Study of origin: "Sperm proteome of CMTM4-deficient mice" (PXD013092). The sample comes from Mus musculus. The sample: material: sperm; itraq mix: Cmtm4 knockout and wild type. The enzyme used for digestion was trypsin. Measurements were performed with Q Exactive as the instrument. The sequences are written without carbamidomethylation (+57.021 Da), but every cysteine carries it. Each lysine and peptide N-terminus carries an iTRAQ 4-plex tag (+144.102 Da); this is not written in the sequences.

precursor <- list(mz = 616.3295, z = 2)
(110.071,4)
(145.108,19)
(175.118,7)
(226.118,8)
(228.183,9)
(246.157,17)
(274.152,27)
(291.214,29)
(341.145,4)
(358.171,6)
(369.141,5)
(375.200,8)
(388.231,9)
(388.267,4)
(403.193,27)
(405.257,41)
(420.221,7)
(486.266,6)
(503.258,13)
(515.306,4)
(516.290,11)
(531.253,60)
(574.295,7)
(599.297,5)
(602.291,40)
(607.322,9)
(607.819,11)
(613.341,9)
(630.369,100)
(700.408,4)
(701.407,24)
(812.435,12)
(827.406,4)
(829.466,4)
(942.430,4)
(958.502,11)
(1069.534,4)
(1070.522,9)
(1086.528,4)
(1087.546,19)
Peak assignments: y1 at 291.21; y2 at 405.26; y4 at 630.37; y5 at 701.41; y6 at 829.47; y7 at 958.50; b1 at 274.15; b2 at 403.19; b3 at 531.25; b4 at 602.29; b6 at 827.41; y2-NH3 at 388.23; y3-H2O at 515.31; y3-NH3 at 516.29; y4-NH3 at 613.34; y6-NH3 at 812.44; a1 at 246.16; a2 at 375.20; a3 at 503.26; a4 at 574.30; prec-H2O²⁺ at 607.32; prec-NH3²⁺ at 607.82; internal PQ at 226.12; tag ion at 145.11
Best candidate: EEQAPQNK (confidence 99%)
PTMs: only the fixed ones | Calculated monoisotopic mass: 1230.6448 Da | Precursor error: -0.3 ppm | Cleavages seen: 6 of 7 | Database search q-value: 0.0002 | Protein: L-lactate dehydrogenase A chain (Ldha, P06151) | Residues: 15-22